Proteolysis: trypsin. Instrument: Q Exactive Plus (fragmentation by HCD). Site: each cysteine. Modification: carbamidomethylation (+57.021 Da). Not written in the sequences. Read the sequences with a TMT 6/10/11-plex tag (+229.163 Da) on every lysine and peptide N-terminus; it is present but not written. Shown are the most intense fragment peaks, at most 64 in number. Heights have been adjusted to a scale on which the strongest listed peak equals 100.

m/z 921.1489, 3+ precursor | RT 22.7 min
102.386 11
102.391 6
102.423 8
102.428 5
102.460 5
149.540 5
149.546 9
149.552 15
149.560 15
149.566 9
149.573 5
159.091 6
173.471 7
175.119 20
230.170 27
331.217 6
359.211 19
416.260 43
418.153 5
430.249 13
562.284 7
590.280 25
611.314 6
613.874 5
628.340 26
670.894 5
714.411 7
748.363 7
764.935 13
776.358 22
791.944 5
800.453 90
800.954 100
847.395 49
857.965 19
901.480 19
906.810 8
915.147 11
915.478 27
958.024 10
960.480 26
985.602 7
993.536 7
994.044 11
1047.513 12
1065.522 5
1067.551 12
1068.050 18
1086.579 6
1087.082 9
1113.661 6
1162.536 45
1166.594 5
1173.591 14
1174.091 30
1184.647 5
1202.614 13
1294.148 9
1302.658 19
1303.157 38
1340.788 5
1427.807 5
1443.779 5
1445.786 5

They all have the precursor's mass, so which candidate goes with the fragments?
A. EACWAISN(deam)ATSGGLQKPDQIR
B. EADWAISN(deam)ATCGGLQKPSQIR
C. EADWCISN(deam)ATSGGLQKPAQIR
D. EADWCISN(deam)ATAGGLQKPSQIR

The answer is A. The b and y ions that match come to 28 for A, 8 for B, 7 for C and 7 for D.

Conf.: 0.99
Assignments: 175.119 [y1 +R], 416.260 [y3 +QI], 628.340 [y5 +PD], 985.602 [y6 +K], 1113.661 [y7 +Q], 613.874 [y8++ +L], 1340.788 [y10 +GG], 670.894 [y10++], 1427.807 [y11 +S], 714.411 [y11++], 764.935 [y12++ +T], 800.453 [y13++ +A], 857.965 [y14++ +N(deam)], 901.480 [y15++ +S], 958.024 [y16++ +I], 993.536 [y17++ +A], 1086.579 [y18++ +W], 1166.594 [y19++ +C], 359.211 [b1 +E], 430.249 [b2 +A], 590.280 [b3 +C], 776.358 [b4 +W], 847.395 [b5 +A], 960.480 [b6 +I], 1047.513 [b7 +S], 1162.536 [b8 +N(deam)], 1067.551 [b16++], 1173.591 [b18++ +PD], 611.314 [y5-NH3], 791.944 [y13-NH3++], 331.217 [a1], 562.284 [a3], 748.363 [a4], 915.147 [parent-H2O+++], 915.478 [parent-NH3+++], 418.153 [int(ACW)], 159.091 [immonium W], 230.170 [tag ion], 800.954 [y13++ 13C], 994.044 [y17++ 13C], 1068.050 [b16++ 13C], 1087.082 [y18++ 13C], 1174.091 [b18++ 13C]